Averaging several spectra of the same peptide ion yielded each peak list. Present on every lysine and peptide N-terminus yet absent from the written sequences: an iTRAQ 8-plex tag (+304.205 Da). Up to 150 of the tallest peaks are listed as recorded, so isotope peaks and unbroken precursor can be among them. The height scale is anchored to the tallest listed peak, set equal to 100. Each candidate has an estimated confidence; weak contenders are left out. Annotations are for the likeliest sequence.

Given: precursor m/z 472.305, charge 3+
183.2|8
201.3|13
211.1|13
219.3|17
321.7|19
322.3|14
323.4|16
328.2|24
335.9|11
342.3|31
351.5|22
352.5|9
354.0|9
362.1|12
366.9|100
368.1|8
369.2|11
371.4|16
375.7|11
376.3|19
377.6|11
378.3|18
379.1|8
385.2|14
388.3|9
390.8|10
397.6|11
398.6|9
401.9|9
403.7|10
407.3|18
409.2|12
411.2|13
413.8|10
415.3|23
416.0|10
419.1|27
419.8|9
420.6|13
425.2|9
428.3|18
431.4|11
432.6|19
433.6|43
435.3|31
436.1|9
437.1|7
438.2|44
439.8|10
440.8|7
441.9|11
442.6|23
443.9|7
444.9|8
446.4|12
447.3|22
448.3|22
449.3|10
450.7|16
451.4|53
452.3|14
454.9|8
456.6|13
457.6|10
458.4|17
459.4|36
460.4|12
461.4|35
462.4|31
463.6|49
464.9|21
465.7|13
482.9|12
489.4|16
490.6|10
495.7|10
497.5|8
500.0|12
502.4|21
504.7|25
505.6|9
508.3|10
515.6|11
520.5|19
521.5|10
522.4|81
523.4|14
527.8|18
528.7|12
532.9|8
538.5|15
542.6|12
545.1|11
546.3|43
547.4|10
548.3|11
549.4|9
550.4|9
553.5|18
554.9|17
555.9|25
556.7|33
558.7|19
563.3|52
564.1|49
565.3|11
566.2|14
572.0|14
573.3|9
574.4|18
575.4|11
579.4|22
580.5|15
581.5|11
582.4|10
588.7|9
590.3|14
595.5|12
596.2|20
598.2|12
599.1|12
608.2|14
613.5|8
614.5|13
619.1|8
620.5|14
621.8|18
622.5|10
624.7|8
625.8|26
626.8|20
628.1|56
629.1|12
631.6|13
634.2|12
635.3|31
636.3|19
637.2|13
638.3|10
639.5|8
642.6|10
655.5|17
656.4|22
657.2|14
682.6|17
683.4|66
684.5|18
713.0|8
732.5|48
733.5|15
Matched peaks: 342.3 [b4++]; 366.9 [y4++]; 376.3 [b1]; 435.3 [y5++]; 451.4 [y1]; 452.3 [y1 M+1]; 454.9 [y6-H2O++]; 461.4 [a2]; 463.6 [y6++]; 522.4 [y2]; 523.4 [y2 M+1]; 546.3 [b3]; 547.4 [b3 M+1]; 635.3 [y3]; 683.4 [b4]; 684.5 [b4 M+1]; 732.5 [y4]; 733.5 [y4 M+1]
Best match: AIGHPLAK, almost certain
PTMs: only the fixed ones
Molecular formula: C51[13C]14H111N17[15N]2O15
Theoretical neutral mass: 1413.8917 Da
Explained intensity: 25%
Backbone bonds with an ion: 7 of 7
Stretches of unproven order: none

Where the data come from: The sample was obtained from Arabidopsis thaliana. Fragmentation technique: CID. The fragment scans are low resolution (about ±0.5 m/z).